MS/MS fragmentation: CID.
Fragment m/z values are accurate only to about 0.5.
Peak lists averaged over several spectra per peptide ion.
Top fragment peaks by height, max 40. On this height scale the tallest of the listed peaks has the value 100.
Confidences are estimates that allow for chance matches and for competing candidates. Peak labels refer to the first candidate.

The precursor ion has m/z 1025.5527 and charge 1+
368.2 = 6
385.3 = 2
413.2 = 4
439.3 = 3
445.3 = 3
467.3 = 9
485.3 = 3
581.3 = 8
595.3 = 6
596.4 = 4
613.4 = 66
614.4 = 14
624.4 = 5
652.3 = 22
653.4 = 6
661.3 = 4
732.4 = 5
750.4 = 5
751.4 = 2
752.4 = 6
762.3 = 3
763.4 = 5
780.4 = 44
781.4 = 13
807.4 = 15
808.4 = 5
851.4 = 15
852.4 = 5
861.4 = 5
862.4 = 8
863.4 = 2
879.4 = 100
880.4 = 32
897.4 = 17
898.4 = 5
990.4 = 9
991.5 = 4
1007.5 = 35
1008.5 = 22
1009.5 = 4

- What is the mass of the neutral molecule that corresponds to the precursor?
  By the relation M = (m/z − 1.00728) × 1, M is 1024.545 Da.

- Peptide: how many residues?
  It has 10 residues.

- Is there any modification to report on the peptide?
  Negative.

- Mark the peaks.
  613.4,y6
750.4,y7
807.4,y8
581.3,b6
652.3,b7
780.4,b8
879.4,b9
851.4,a9
1007.5,precursor-H2O
614.4,y6 iso1
653.4,b7 iso1
751.4,y7 iso1
781.4,b8 iso1
808.4,y8 iso1
880.4,b9 iso1

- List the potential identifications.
  FAGHPAAQVK
Reliability: 0.99